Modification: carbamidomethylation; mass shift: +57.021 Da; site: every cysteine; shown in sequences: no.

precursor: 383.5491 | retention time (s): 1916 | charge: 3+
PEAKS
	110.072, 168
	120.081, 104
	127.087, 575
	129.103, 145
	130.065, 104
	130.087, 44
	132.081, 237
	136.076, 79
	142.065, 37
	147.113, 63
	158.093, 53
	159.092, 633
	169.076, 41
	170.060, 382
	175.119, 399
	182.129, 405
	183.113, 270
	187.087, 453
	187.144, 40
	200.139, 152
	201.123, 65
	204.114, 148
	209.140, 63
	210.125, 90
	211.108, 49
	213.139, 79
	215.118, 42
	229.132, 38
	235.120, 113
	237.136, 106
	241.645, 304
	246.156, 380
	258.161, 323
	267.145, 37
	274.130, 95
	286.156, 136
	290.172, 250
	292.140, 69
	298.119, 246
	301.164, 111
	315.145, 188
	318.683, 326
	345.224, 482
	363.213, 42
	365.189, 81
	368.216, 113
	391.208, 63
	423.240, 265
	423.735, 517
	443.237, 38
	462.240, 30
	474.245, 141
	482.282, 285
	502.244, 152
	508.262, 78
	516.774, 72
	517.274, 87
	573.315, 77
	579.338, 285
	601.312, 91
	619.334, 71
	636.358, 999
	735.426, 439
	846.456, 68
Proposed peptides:
* VWQVGPHVAR (99%)
Modifications: none
Elemental formula: C53H81N17O12
Measured neutral mass: 1147.625 Da
Stretches of unproven order: V1-W2
Annotated peaks: imm H 110.072, y(1)-NH3 158.093, imm W 159.092, y(1) 175.119, int(HV-CO) 209.140, y(2)-NH3 229.132, int(PH) 235.120, int(HV) 237.136, y(4)++ 241.645, y(2) 246.156, a(2) 258.161, b(2) 286.156, y(5)++ 290.172, int(GPH) 292.140, int(WQ) 315.145, y(6)++ 318.683, y(3) 345.224, y(7)++ 368.216, int(VGPH) 391.208, y(8)-NH3++ 423.735, b(8)-H2O++ 443.237, y(4) 482.282, y(9)-NH3++ 516.774, y(9)-NH3++ M+1 517.274, y(5) 579.338, y(6)-NH3 619.334, y(6) 636.358, y(7) 735.426, y(8)-NH3 846.456

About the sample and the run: Species sampled: Homo sapiens. Protein cleavage by trypsin. Dissociation method: HCD.